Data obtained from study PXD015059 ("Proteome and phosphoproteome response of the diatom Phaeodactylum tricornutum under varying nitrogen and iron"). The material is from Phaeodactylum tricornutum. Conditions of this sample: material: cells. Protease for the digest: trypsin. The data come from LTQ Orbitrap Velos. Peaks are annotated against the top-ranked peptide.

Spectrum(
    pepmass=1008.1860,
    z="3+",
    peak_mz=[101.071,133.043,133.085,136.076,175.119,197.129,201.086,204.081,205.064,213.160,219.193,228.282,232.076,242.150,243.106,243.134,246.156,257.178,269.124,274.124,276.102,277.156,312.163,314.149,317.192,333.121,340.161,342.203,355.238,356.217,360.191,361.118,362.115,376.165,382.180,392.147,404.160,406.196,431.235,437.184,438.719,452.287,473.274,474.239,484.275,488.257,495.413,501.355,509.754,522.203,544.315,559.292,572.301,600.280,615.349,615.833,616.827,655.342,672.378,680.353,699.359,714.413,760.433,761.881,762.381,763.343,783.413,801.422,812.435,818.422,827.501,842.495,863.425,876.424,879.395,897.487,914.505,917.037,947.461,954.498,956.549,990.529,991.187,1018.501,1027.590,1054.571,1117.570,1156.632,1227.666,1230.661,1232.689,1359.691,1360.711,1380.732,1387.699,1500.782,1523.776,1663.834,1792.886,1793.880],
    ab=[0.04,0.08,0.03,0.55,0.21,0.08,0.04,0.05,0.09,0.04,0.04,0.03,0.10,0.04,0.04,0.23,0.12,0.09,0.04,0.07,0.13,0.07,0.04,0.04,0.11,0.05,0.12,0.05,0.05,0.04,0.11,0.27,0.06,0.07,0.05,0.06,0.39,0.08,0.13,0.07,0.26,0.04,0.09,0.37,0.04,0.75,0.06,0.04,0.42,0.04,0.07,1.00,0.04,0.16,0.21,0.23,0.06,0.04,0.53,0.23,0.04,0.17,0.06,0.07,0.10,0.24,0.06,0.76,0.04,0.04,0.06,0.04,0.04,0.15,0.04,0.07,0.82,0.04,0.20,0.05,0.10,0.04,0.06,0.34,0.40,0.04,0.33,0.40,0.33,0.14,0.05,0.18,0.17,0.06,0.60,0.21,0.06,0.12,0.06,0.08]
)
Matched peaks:
| m/z | ion |
|---|---|
| 175.119 | y1 |
| 246.156 | y2 |
| 317.192 | y3 |
| 431.235 | y4 |
| 488.257 | y5 |
| 559.292 | y6 |
| 672.378 | y7 |
| 801.422 | y8 |
| 914.505 | y9 |
| 1027.590 | y10 |
| 1156.632 | y11 |
| 1227.666 | y12 |
| 1387.699 | y13 |
| 1500.782 | y14 |
| 1663.834 | y15 |
| 1792.886 | y16 |
| 205.064 | b2 |
| 276.102 | b3 |
| 333.121 | b4 |
| 404.160 | b5 |
| 600.280 | b7 |
| 763.343 | b8 |
| 876.424 | b9 |
| 947.461 | b10 |
| 1018.501 | b11 |
| 1117.570 | b12 |
| 1230.661 | b13 |
| 1359.691 | b14 |
| 783.413 | y8-H2O |
| 269.124 | b4-CH4SO |
| 340.161 | b5-CH4SO |
| 954.498 | b11-CH4SO |
| 376.165 | a5 |
| 197.129 | PV internal |
| 201.086 | AE internal |
| 204.081 | C[Carbamidomethyl]A-CO internal |
| 213.160 | VL internal |
| 232.076 | C[Carbamidomethyl]A internal |
| 242.150 | AAV internal |
| 243.134 | LE internal |
| 274.124 | LC[Carbamidomethyl] internal |
| 277.156 | YL internal |
| 342.203 | VLE internal |
| 356.217 | EIL internal |
| 360.191 | PVY internal |
| 361.118 | C[Carbamidomethyl]AE internal |
| 406.196 | LEY internal |
| 437.184 | YLC[Carbamidomethyl] internal |
| 473.274 | PVYL internal |
| 544.315 | PVYLA internal |
| 615.349 | PVYLAA internal |
| 133.043 | immonium C(cam) |
| 136.076 | immonium Y |
| 1793.880 | y16 13C |
Best candidate: M[Oxidation]GAGAPVYLAAVLEYLC[Carbamidomethyl]AEILELAGNAAR
Assignment confidence: very strong
Runners-up: none
Elemental formula: C134H216N34O41S2
Monoisotopic mass: 3021.5304 Da
Share of listed intensity explained: 75%
Bond coverage: 26 of 28
From protein: Histone H2A (PTTT1_LOCUS54845, A0A8J9X9J9)
Position in protein: 45-73
Neutral mass: 3021.536 Da